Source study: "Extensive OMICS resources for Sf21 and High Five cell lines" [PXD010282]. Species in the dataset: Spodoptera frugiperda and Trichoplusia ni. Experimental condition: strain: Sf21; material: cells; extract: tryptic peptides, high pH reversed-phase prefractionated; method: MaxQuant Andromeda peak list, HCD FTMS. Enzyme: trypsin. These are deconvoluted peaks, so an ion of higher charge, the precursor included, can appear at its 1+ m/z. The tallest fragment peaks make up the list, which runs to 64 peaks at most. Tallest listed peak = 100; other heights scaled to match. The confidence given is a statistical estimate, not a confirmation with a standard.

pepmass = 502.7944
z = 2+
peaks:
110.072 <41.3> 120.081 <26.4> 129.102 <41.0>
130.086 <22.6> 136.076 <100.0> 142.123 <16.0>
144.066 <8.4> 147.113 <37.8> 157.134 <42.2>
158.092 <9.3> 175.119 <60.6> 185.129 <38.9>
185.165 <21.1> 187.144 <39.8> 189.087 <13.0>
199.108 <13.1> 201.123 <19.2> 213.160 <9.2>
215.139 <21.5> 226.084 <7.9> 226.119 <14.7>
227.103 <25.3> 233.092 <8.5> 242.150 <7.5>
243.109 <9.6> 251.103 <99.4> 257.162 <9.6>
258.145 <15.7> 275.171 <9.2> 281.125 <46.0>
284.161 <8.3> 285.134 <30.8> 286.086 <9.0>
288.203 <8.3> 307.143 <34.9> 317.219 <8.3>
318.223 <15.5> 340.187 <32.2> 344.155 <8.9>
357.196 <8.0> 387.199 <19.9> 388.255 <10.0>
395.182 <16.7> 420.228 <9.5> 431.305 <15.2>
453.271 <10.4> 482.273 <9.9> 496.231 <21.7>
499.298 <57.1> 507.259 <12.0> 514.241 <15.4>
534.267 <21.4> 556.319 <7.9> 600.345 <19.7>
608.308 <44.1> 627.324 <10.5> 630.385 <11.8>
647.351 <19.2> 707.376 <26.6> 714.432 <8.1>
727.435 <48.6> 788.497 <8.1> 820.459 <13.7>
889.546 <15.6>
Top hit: LAIVTSLC[Carbamidomethyl]K, probability 99%
Mods: carbamidomethylation on C8
Chemical formula: C44H81N11O13S
Calculated monoisotopic mass: 1003.5736 Da
Share of listed intensity explained: 22%
Bond coverage: 7 of 8
Neutral mass: 1003.574 Da
Fragment matches: y1-H2O (129.102), y1-NH3 (130.086), y1 (147.113), a2 (157.134), b2 (185.129), y2 (307.143), y3 (420.228), y4 (507.259), y5 (608.308), y6 (707.376), y7 (820.459)